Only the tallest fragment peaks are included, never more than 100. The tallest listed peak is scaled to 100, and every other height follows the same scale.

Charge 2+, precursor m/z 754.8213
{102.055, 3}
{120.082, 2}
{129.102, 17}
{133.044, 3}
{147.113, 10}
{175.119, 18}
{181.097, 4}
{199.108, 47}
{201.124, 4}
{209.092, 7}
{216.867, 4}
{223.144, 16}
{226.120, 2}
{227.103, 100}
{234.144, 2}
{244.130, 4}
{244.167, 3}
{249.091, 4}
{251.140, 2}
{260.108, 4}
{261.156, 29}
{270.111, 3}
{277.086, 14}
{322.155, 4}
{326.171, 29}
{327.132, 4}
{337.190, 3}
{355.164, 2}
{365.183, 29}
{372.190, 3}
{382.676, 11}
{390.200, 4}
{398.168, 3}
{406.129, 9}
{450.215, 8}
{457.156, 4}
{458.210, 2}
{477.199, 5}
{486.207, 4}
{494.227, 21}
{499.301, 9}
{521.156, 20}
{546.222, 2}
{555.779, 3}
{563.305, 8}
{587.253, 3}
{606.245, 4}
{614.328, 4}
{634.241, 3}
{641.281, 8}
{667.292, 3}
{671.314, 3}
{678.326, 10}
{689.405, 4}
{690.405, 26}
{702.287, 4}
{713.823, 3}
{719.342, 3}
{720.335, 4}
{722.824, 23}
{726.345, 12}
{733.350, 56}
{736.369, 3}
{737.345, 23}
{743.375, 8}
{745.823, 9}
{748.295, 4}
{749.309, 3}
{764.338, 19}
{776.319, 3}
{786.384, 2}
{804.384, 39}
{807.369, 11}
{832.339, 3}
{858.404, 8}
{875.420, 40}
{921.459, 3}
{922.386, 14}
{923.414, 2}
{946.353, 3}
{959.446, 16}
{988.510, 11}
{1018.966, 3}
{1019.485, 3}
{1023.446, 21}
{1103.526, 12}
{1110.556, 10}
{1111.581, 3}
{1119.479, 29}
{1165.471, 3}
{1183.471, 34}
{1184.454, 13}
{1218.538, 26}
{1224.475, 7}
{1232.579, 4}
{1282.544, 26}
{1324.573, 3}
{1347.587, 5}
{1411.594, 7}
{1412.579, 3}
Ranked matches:
1. PEVC(cam)TDEDIQM(ox)R | 0.99
Mods: carbamidomethylation on C4 and oxidation on M11
Precursor error: -0.2 ppm
Share of listed intensity explained: 46%
Bonds covered: 11 of 11
What each peak is: 175.119 y1 | 322.155 y2 | 450.215 y3 | 563.305 y4 | 678.326 y5 | 807.369 y6 | 922.386 y7 | 1023.446 y8 | 1183.471 y9 | 1282.544 y10 | 1411.594 y11 | 227.103 b2 | 326.171 b3 | 486.207 b4 | 587.253 b5 | 702.287 b6 | 946.353 b8 | 499.301 y4-64 | 614.328 y5-64 | 743.375 y6-64 | 858.404 y7-64 | 959.446 y8-64 | 1119.479 y9-64 | 1165.471 y9-18 | 1218.538 y10-64 | 1347.587 y11-64 | 209.092 b2-18 | 199.108 a2 | 458.210 a4 | 722.824 precursor-64^2 | 745.823 precursor-18^2 | 102.055 imm E | 133.044 imm C(cam)

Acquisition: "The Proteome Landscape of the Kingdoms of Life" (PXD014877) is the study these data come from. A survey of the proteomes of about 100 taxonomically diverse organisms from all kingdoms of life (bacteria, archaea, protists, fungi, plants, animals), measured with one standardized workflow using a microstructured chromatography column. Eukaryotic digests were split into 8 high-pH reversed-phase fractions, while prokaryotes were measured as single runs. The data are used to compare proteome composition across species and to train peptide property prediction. Conditions of this sample: organism: Gallus gallus; fraction: high-pH fraction 7. Proteins were digested with trypsin. The fragmentation method was HCD, and the measurements were made on Q Exactive.